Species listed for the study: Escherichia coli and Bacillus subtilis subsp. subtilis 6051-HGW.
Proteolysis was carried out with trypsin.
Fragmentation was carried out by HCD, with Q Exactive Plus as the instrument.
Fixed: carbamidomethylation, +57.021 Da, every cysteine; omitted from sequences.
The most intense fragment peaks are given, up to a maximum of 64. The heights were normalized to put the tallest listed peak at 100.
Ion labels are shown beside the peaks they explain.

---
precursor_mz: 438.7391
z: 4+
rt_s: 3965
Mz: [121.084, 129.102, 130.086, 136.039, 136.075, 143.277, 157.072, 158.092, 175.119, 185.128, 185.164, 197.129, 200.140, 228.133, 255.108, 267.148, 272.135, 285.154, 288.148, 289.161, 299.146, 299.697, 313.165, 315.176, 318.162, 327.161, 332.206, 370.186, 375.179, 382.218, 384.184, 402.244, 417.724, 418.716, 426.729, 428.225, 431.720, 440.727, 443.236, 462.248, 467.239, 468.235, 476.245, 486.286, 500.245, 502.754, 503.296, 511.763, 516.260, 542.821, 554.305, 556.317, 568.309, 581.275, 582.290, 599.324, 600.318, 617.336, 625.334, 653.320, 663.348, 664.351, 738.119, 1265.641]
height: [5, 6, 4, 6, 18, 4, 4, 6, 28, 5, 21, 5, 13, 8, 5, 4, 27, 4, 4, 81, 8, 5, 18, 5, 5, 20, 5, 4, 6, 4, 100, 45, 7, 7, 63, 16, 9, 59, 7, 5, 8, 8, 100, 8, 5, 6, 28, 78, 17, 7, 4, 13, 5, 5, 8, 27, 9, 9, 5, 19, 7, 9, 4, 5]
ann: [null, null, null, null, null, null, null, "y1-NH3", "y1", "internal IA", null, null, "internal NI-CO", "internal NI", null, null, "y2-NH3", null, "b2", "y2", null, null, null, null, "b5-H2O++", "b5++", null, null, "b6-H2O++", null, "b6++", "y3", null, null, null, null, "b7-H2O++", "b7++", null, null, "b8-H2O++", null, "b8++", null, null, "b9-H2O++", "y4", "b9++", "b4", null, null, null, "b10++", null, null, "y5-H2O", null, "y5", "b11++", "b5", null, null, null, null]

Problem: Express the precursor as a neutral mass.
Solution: 1750.927 Da, calculated as (m/z − 1.00728) × 4.

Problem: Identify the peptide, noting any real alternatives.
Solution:
  MRIN[+0.9840]HNIAALNTLNR, good

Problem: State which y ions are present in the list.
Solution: y1, y2, y3, y4 and y5.

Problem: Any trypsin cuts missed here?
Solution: It contains 1, located after R2.

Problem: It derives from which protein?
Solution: Flagellin (hag, P02968, Bacillus subtilis), residues 1 to 15.